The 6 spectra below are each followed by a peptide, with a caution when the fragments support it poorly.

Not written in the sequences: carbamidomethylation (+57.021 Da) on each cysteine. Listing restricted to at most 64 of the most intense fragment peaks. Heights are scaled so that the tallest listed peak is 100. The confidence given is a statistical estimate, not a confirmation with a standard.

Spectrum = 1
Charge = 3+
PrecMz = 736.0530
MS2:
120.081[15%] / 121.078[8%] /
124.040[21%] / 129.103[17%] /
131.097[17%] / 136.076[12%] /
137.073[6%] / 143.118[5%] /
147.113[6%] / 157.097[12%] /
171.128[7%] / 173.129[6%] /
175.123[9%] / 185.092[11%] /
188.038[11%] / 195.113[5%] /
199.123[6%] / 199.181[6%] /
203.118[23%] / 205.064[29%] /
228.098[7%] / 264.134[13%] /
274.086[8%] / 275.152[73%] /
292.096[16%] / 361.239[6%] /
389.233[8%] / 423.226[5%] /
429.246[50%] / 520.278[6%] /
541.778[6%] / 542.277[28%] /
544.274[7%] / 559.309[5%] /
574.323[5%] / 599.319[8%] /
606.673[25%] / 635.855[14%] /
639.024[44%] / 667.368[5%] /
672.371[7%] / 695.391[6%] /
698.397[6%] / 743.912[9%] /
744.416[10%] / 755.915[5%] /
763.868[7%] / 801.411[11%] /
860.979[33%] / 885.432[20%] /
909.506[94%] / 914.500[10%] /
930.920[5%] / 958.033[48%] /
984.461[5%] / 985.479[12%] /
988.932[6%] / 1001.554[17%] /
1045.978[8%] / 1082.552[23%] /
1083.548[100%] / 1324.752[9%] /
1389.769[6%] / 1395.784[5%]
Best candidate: GM[+15.9949]SPPPLDAPLSIIEKDPNAK, probability 99%
Protein match: Phototropin-2 (PHOT2, P93025)
What each peak is:
* 129.103 = y1-H2O
* 147.113 = y1
* 205.064 = b2
* 228.098 = b3-CH4SO
* 274.086 = b3-H2O
* 292.096 = b3
* 423.226 = internal PPLD
* 429.246 = y4
* 520.278 = internal PPPLD
* 544.274 = y5
* 639.024 = y18^3
* 672.371 = y6
* 698.397 = y13^2
* 755.915 = y14^2
* 801.411 = y7
* 860.979 = y16^2
* 909.506 = y17^2
* 914.500 = y8
* 958.033 = y18^2
* 1001.554 = y19^2
* 1324.752 = y12
* 1395.784 = y13

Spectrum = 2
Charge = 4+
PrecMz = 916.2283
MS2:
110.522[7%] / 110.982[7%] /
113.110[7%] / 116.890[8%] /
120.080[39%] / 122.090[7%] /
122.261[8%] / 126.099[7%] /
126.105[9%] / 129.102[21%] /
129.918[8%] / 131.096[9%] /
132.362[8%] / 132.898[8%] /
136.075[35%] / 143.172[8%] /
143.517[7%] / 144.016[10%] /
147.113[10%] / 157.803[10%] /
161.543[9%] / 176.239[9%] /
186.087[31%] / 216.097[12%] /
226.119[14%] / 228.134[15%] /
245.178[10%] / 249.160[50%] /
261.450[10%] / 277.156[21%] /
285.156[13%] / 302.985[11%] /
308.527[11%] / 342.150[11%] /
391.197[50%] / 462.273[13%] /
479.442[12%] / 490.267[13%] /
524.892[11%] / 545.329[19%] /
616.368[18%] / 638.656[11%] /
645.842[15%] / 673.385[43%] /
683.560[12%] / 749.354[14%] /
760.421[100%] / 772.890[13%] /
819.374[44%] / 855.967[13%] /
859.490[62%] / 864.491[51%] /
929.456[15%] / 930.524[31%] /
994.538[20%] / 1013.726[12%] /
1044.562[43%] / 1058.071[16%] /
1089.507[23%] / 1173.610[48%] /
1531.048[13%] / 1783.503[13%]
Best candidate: none found

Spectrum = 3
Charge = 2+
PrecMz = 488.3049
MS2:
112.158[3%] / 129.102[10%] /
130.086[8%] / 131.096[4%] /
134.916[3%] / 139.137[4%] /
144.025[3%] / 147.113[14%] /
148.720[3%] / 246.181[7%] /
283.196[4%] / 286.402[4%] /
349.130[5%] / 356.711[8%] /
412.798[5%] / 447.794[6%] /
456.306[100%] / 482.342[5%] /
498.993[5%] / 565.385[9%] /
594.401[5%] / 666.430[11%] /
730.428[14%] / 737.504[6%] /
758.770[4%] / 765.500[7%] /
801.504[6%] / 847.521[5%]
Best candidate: unknown

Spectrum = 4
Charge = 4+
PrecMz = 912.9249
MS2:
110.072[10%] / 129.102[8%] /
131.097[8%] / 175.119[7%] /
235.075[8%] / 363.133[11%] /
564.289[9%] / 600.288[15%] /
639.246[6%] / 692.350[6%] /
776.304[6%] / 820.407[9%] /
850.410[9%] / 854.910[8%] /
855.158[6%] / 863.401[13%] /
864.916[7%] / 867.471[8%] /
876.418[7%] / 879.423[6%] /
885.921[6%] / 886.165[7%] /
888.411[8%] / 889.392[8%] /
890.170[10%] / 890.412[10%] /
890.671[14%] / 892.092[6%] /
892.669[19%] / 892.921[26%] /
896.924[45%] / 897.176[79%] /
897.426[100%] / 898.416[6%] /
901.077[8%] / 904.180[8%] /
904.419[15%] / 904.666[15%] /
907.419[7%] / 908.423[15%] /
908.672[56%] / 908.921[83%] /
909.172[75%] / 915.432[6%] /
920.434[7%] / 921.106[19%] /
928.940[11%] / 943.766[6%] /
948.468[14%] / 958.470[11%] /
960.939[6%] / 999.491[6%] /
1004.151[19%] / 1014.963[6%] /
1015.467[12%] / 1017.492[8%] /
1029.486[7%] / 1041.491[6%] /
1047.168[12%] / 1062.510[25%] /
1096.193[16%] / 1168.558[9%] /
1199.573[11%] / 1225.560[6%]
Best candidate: M[+15.9949]SQFEHLSNRFNLGDQLSSNQHNQQQFQNR, probability 99%
What each peak is:
* 110.072 = imm H
* 175.119 = y1
* 235.075 = b2
* 363.133 = b3
* 564.289 = y4
* 600.288 = y9^2
* 639.246 = b5
* 692.350 = y5
* 776.304 = b6
* 820.407 = y6
* 864.916 = y14^2
* 889.392 = b7
* 896.924 = b15^2
* 901.077 = b23^3
* 908.423 = precursor-H2O^4
* 908.672 = precursor-NH3^4
* 908.921 = precursor-NH3^4 isotope
* 909.172 = precursor-NH3^4 2nd isotope
* 920.434 = y15-NH3^2
* 928.940 = y15^2
* 943.766 = b24^3
* 948.468 = y7
* 958.470 = y24^3
* 960.939 = b16^2
* 1004.151 = y25^3
* 1014.963 = y17^2
* 1015.467 = y17^2 isotope
* 1017.492 = b17^2
* 1047.168 = y26^3
* 1062.510 = y8
* 1096.193 = y27^3
* 1199.573 = y9
* 1225.560 = b21^2

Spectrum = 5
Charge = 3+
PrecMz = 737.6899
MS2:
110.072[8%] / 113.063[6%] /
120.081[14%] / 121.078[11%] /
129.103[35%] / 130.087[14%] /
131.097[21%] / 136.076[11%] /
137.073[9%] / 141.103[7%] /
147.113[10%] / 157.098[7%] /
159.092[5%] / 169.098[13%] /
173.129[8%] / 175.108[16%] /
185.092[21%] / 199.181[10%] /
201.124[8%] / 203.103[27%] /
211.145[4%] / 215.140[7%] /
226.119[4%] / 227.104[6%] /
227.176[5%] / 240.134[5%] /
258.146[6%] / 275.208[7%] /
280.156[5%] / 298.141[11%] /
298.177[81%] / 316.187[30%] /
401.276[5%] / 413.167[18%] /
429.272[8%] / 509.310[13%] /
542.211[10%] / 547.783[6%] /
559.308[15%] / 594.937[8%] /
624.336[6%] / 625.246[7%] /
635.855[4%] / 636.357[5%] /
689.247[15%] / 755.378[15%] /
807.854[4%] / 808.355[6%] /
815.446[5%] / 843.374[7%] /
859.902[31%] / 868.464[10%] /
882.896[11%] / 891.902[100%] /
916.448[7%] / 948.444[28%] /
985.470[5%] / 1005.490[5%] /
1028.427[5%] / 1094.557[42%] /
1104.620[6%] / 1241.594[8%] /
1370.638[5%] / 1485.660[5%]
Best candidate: TTILPAEDEM[+15.9949]PEIMDSFKK, probability 99%
Protein match: Glutamate--glyoxylate aminotransferase 1 (GGAT1, Q9LR30)
What each peak is:
* 120.081 = imm F
* 129.103 = y1-H2O
* 130.087 = y1-NH3
* 141.103 = internal PA-CO
* 147.113 = y1
* 169.098 = internal PA
* 175.108 = a2
* 185.092 = b2-H2O
* 199.181 = internal IL-CO
* 203.103 = b2
* 211.145 = internal LP
* 215.140 = internal TI
* 227.104 = internal PE
* 227.176 = internal IL
* 275.208 = y2
* 298.141 = internal PAE
* 298.177 = b3-H2O
* 316.187 = b3
* 401.276 = a4
* 413.167 = internal PAED
* 429.272 = b4
* 509.310 = y4
* 542.211 = internal PAEDE
* 547.783 = y9^2
* 624.336 = y5
* 689.247 = internal PAEDEM[+15.9949]
* 755.378 = y6
* 807.854 = y13^2
* 808.355 = y13^2 isotope
* 843.374 = y14^2
* 859.902 = y15-CH4SO^2
* 868.464 = y7
* 882.896 = y15-H2O^2
* 891.902 = y15^2
* 916.448 = y16-CH4SO^2
* 948.444 = y16^2
* 1094.557 = y9
* 1241.594 = y10
* 1370.638 = y11
* 1485.660 = y12

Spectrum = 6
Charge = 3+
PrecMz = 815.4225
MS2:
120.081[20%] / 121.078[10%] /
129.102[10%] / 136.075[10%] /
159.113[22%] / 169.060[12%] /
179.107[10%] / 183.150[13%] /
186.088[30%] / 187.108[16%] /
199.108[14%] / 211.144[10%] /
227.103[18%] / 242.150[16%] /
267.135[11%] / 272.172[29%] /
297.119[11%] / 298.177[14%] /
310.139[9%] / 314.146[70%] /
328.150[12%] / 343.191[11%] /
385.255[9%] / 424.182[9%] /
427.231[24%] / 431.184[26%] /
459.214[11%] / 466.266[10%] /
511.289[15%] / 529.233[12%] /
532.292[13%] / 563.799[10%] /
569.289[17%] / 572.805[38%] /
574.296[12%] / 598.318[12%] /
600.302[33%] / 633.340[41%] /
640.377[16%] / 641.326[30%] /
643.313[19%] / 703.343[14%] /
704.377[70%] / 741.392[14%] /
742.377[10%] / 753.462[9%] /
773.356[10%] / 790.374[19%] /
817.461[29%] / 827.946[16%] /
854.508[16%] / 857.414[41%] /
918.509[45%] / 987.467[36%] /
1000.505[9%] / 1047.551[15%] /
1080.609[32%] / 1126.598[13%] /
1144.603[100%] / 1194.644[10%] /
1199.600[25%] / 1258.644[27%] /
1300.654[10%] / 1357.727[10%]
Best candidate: GQQIFESPISVNPETIATM[+15.9949]LPR, probability 99%
What each peak is:
* 120.081 = imm F
* 159.113 = internal SV-CO
* 169.060 = b2-NH3
* 183.150 = internal PI-CO
* 186.088 = b2
* 187.108 = internal SV
* 199.108 = internal PE-CO
* 211.144 = internal PI
* 227.103 = internal PE
* 242.150 = internal QI
* 272.172 = y2
* 297.119 = b3-NH3
* 298.177 = internal SPI
* 310.139 = internal PET-H2O
* 314.146 = b3
* 328.150 = internal PET
* 385.255 = y3
* 427.231 = b4
* 511.289 = internal PISVN
* 532.292 = y4
* 563.799 = y10-H2O^2
* 572.805 = y10^2
* 574.296 = b5
* 633.340 = y5
* 640.377 = y6-CH4SO
* 703.343 = b6
* 704.377 = y6
* 753.462 = y7-CH4SO
* 790.374 = b7
* 817.461 = y7
* 827.946 = y15^2
* 854.508 = y8-CH4SO
* 918.509 = y8
* 1000.505 = b9
* 1047.551 = y9
* 1080.609 = y10-CH4SO
* 1126.598 = y10-H2O
* 1144.603 = y10
* 1194.644 = y11-CH4SO
* 1258.644 = y11
* 1300.654 = b12
* 1357.727 = y12

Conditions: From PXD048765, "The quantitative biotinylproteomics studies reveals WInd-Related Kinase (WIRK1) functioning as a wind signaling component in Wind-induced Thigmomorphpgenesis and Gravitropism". The sample analysed here came from Arabidopsis thaliana. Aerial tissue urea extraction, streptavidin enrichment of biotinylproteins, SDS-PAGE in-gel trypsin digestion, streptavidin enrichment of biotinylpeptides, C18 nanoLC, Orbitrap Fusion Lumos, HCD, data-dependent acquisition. The spectra were recorded on Orbitrap Fusion Lumos.